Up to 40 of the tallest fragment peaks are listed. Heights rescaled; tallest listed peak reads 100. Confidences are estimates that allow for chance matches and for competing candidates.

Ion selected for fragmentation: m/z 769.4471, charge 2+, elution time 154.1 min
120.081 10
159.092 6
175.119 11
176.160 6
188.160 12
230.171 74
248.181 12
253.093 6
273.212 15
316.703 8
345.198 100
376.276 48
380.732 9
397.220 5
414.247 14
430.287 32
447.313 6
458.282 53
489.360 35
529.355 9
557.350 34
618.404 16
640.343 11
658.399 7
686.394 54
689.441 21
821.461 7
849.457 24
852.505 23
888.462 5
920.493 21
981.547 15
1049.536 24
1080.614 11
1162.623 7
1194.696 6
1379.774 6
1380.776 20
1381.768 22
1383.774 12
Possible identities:
- [TMT6plex]-DIVEYAELK[TMT6plex], high
Modified residues: a TMT 6/10/11-plex tag on the N-terminus and a TMT 6/10/11-plex tag on K9
Chemical formula: C65[13C]8H118N12[15N]2O21
Calculated mass: 1536.8805 Da
Error: -0.6 ppm
Backbone bonds with an ion: 8 of 8
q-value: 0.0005
Source protein: Cytoplasmic FMR1-interacting protein 1 (CYFIP1, Q7L576)
Observed mass: 1536.880 Da
Matched peaks:
376.276,y(1) +K[TMT6plex]
489.360,y(2) +L
618.404,y(3) +E
689.441,y(4) +A
852.505,y(5) +Y
981.547,y(6) +E
1080.614,y(7) +V
345.198,b(1) +[TMT6plex]-D
458.282,b(2) +I
557.350,b(3) +V
686.394,b(4) +E
849.457,b(5) +Y
920.493,b(6) +A
1049.536,b(7) +E
1162.623,b(8) +L
430.287,a(2)
529.355,a(3)
658.399,a(4)
821.461,a(5)
230.171,tag ion

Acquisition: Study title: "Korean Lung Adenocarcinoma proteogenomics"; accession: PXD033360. The material is from Homo sapiens. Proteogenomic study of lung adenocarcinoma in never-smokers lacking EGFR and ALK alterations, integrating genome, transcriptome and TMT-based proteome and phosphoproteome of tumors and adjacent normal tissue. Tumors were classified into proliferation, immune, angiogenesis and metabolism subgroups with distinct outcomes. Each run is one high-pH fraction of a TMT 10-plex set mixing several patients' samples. The sample: material: lung tissue; clinical group: never-smoker lung adenocarcinoma without EGFR or ALK alteration; extract: tryptic peptides, high-pH reversed-phase fraction, global proteome; fraction: 7. Digestion enzyme: trypsin. Acquisition details: instrument Q Exactive, fragmentation HCD.